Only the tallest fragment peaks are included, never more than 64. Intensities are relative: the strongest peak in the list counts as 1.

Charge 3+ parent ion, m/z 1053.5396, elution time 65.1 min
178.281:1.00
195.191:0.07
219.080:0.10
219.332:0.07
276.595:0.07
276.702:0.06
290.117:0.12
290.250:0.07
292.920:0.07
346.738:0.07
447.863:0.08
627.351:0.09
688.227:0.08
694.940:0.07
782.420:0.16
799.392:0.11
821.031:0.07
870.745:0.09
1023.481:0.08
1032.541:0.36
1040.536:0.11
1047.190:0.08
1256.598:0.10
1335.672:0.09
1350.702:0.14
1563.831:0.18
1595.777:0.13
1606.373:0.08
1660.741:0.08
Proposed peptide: AM[Oxidation]AAVGGDPDKINPEIPVDLVIDHSVQVDK [0.60]; another sequence or form [0.40]
Precursor neutral mass: 3157.597 Da
Ions assigned: b2 = 219.080, b3 = 290.117, y14^2+ = 782.420, y9 = 1040.536, b13 = 1256.598, b26^2+ = 1335.672, y12-17 = 1350.702, y14 = 1563.831, b16 = 1595.777

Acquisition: Source species: Bacillus subtilis subsp. subtilis str. 168. The sample: strain: 168; material: cells, soluble proteome; treatment: in-cell crosslinking with DSSO; extract: crosslinked peptides enriched by cation exchange and size exclusion chromatography. Digestion protease: trypsin. Instrument of acquisition: Orbitrap Fusion Lumos.